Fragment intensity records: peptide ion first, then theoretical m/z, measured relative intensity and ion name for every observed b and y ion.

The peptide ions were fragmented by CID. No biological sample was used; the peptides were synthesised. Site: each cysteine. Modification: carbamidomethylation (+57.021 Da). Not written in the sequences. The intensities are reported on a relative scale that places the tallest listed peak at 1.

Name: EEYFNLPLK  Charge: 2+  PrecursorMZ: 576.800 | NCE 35
259.092 | 0.05 (b2+)
260.197 | 0.05 (y2+)
357.250 | 1.00 (y3+)
366.226 | 0.02 (y6++)
422.156 | 0.04 (b3+)
447.758 | 0.52 (y7++)
470.334 | 0.62 (y4+)
512.279 | 0.10 (y8++)
569.224 | 0.03 (b4+)
584.377 | 0.64 (y5+)
683.267 | 0.06 (b5+)
731.445 | 0.52 (y6+)
796.351 | 0.07 (b6+)
893.404 | 0.02 (b7+)
894.508 | 0.24 (y7+)
1006.488 | 0.05 (b8+)
1023.551 | 0.02 (y8+)

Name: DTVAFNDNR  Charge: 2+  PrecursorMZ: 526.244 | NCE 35
217.082 | 0.07 (b2+)
289.162 | 0.06 (y2+)
316.150 | 0.23 (b3+)
368.672 | 0.06 (y6++)
387.187 | 0.40 (b4+)
404.189 | 0.06 (y3+)
418.206 | 0.37 (y7++)
518.232 | 0.50 (y4+)
534.256 | 0.06 (b5+)
648.299 | 0.06 (b6+)
665.300 | 0.75 (y5+)
736.337 | 1.00 (y6+)
763.326 | 0.04 (b7+)
835.406 | 0.21 (y7+)
877.369 | 0.02 (b8+)

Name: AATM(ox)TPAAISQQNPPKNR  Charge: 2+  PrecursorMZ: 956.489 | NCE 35
289.162 | 0.04 (y2+)
492.212 | 0.04 (b5+)
514.310 | 0.11 (y4+)
611.362 | 1.00 (y5+)
660.302 | 0.07 (b7+)
710.886 | 0.41 (y13++)
725.405 | 0.33 (y6+)
731.339 | 0.07 (b8+)
761.410 | 0.11 (y14++)
834.928 | 0.07 (y15++)
844.423 | 0.19 (b9+)
853.464 | 0.22 (y7+)
885.452 | 0.22 (y16++)
920.970 | 0.04 (y17++)
931.455 | 0.07 (b10+)
981.522 | 0.15 (y8+)
1068.554 | 0.74 (y9+)
1181.639 | 0.30 (y10+)
1187.573 | 0.04 (b12+)
1252.676 | 0.19 (y11+)
1301.615 | 0.30 (b13+)
1323.713 | 0.04 (y12+)
1420.766 | 0.81 (y13+)
1521.813 | 0.07 (y14+)
1737.859 | 0.07 (b17+)

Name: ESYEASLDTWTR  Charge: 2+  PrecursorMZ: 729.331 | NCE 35
276.167 | 0.14 (y2+)
380.145 | 0.05 (b3+)
439.722 | 0.02 (y7++)
462.246 | 0.22 (y3+)
475.241 | 0.02 (y8++)
509.188 | 0.11 (b4+)
539.762 | 0.02 (y9++)
563.294 | 0.38 (y4+)
580.225 | 0.16 (b5+)
621.293 | 0.30 (y10++)
664.810 | 0.05 (y11++)
667.257 | 0.11 (b6+)
678.321 | 0.96 (y5+)
780.341 | 0.12 (b7+)
791.405 | 0.51 (y6+)
878.437 | 1.00 (y7+)
895.368 | 0.11 (b8+)
949.474 | 0.66 (y8+)
996.416 | 0.06 (b9+)
1078.516 | 0.18 (y9+)
1182.495 | 0.05 (b10+)
1241.580 | 0.05 (y10+)
1283.543 | 0.04 (b11+)